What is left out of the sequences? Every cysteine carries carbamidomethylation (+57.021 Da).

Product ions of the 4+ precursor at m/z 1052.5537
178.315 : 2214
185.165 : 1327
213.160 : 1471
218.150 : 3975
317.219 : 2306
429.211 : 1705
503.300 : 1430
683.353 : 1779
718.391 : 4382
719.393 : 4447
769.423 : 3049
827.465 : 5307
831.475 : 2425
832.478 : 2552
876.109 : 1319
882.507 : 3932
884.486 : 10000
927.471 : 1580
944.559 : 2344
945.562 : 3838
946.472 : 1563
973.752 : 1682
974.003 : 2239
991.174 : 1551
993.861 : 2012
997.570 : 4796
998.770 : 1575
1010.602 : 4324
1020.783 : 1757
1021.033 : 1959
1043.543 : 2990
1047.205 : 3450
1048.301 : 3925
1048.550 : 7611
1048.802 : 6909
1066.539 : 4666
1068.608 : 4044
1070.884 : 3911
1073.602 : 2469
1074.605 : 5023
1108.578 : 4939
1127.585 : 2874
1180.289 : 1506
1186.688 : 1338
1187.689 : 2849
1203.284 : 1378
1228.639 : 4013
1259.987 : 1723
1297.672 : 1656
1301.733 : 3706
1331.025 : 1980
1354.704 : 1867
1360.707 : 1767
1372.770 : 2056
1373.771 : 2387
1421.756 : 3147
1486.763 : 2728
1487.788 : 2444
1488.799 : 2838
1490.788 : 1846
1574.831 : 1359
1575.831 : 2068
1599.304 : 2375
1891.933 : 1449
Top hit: KNADLQVLKPEPELVYEDLRGSVTFHCALGPEVANVAK (0.90)
Chemical formula: C187H300N50O58S; Matched intensity: 53%; Taxon: Homo sapiens; Neutral mass: 4206.186 Da; Residues the ladder does not order: K1-D4, L5-V7, P10-E11, P12-F25, P31-N35, A37-K38
Explained peaks: y2 218.15 | y3 317.22 | y8 827.47 | y9 884.49 | y10 997.57 | y11 1068.61 | y12 1228.64 | y13^2 683.35 | y27^3 991.17 | y29^2 1599.30 | y29^3 1066.54 | b4 429.21 | b7 769.42 | b8 882.51 | b9 1010.60 | b25^2 1421.76 | b26^3 993.86 | b27^3 1047.21 | b28^3 1070.88 | b29^3 1108.58 | b30^3 1127.59 | parent-NH3^4 1048.30 | internal VL-CO 185.17 | internal VL 213.16 | parent-NH3^4 13C 1048.55 | parent-NH3^4 13C2 1048.80

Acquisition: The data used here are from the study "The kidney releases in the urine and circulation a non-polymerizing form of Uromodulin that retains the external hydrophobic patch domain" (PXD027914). The origin of the sample is Homo sapiens. Sample details: method: Orbitrap Fusion Lumos, trypsin digest, EThcD. Cleavage enzyme: trypsin. Fragment ions were generated by HCD.